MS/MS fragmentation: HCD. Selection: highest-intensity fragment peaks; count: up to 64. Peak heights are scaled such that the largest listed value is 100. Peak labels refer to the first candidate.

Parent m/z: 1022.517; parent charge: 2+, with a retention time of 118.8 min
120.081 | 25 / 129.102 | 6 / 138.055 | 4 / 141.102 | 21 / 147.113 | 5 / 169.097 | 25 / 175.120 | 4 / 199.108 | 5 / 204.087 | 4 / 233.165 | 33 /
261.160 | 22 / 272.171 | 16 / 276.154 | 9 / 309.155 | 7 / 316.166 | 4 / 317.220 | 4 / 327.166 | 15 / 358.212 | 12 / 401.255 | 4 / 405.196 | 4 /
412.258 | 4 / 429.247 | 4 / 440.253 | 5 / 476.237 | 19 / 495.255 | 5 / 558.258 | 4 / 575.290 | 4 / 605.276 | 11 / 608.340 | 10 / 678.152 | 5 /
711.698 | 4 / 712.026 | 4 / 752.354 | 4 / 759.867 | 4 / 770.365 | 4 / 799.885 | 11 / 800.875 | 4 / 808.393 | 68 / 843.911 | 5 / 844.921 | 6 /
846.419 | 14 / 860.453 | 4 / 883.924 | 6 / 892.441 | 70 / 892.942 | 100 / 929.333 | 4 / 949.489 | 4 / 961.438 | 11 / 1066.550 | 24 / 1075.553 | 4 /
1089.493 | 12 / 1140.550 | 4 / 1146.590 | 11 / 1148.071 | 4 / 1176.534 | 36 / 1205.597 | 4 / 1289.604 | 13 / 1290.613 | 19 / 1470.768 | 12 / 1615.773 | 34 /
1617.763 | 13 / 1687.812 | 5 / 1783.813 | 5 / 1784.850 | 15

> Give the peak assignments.
y1 +K (147.113); y2 +E (276.154); y3 +E (405.196); y4 +A (476.237); y5 +E (605.276); y7 +QL (846.419); y8 +D (961.438); y9 +Q (1089.493); y10 +S (1176.534); y11 +L (1289.604); y13²⁺ +TQ (759.867); y14 +P (1615.773); y14²⁺ (808.393); y15²⁺ +A (843.911); y16²⁺ +P (892.441); b2 +FL (261.160); b3 +P (358.212); b4 +A (429.247); y1-H2O (129.102); y14-NH3²⁺ (799.885); y16-NH3²⁺ (883.924); b10-NH3 (1066.550); a2 (233.165); a4 (401.255); internal PA-CO (141.102); internal PA (169.097); internal PT (199.108); internal PTQ-H2O (309.155); internal PTQ (327.166); internal PTQL (440.253); internal PAPTQ (495.255); internal PAPTQL (608.340); imm(F) (120.081); y16²⁺ M+1 (892.942); y11 M+1 (1290.613)

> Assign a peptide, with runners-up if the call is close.
FLPAPTQLSQDQLEAEEK, 0.99

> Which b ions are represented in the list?
b2, b3 and b4.

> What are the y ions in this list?
y1, y2, y3, y4, y5, y7, y8, y9, y10, y11, y13, y14, y15 and y16.

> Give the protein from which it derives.
SNW domain-containing protein 1 (SNW1, Q13573), residues 6 to 23.